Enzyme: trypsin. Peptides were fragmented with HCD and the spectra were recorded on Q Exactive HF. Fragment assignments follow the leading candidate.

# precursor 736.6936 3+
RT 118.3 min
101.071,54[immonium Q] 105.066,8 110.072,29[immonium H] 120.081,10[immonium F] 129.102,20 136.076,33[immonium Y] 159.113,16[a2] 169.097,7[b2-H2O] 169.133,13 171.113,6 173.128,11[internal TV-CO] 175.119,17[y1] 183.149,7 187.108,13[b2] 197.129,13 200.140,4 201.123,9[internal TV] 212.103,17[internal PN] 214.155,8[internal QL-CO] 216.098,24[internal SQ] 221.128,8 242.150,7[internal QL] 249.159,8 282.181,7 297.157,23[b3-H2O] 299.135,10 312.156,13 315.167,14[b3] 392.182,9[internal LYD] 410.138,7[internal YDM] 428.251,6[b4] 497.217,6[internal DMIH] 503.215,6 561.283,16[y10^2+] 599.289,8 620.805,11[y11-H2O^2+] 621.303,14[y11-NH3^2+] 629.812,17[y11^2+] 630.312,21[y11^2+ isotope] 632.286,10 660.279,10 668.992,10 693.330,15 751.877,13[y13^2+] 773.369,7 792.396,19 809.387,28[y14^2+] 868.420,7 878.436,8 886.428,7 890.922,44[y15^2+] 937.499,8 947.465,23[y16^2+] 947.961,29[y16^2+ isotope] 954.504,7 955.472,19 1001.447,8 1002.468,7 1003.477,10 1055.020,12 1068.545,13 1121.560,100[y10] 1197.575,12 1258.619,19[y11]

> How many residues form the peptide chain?
Its length is 19 residues.

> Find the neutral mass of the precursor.
That works out to 2207.059 Da: (m/z − 1.00728) × 3.

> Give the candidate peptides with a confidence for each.
VSQLYDMIHPNASETFTVR [0.99]